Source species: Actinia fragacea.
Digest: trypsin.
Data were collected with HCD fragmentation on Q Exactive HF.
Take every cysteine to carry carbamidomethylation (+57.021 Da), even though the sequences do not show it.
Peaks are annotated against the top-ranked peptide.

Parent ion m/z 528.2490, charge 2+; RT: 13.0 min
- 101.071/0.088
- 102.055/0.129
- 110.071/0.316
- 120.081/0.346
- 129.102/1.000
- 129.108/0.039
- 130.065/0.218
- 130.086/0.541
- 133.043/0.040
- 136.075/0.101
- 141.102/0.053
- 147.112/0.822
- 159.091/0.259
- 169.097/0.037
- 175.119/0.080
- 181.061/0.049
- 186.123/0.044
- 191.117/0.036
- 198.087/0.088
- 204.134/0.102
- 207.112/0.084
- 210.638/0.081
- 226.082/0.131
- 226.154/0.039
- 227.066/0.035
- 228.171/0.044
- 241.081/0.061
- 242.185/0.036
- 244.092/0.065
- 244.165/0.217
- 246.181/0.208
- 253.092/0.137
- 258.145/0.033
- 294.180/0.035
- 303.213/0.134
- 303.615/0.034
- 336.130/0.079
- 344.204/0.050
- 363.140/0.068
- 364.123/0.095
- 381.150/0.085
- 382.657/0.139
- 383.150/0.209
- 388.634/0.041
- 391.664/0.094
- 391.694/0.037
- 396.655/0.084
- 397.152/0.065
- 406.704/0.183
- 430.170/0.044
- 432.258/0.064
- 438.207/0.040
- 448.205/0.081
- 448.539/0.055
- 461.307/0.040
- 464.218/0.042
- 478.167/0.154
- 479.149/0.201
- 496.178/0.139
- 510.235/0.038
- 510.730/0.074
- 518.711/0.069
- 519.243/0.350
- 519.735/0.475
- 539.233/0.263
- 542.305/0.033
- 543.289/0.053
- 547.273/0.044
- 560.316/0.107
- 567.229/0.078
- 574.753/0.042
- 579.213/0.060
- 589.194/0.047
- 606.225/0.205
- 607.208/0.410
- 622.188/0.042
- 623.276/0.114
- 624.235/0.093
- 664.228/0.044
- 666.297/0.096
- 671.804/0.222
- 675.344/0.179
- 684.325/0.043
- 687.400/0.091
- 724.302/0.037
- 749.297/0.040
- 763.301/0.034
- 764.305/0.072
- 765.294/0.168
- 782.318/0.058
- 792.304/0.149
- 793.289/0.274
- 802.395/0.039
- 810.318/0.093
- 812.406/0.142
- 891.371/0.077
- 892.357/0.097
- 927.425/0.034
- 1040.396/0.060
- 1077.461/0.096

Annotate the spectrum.
y1 +K 147.11; y2 +V 246.18; y3 +W 432.26; y4 +Q 560.32; y5 +D 675.34; y6 +H 812.41; y6^2+ 406.70; y7 +D 927.43; y7^2+ 464.22; b2 +QD 244.09; b3 +H 381.15; b4 +D 496.18; b5 +Q 624.24; b6 +W 810.32; y1-H2O 129.10; y1-NH3 130.09; y2-H2O 228.17; y4-H2O 542.31; y4-NH3 543.29; b2-H2O 226.08; b2-NH3 227.07; b3-H2O 363.14; b3-NH3 364.12; b4-H2O 478.17; b4-NH3 479.15; b5-H2O 606.23; b5-NH3 607.21; b5-H2O^2+ 303.62; b6-H2O 792.30; b6-NH3 793.29; b6-H2O^2+ 396.66; b6-NH3^2+ 397.15; b7-H2O 891.37; b7-NH3 892.36; a1 101.07; a6 782.32; p-H2O^2+ 519.24; p-NH3^2+ 519.74; int. DH 253.09; int. DQW 430.17; int. HDQW 567.23; imm(H) 110.07; imm(W) 159.09

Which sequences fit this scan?
QDHDQWVK
Match confidence: 99%

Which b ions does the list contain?
b2, b3, b4, b5 and b6.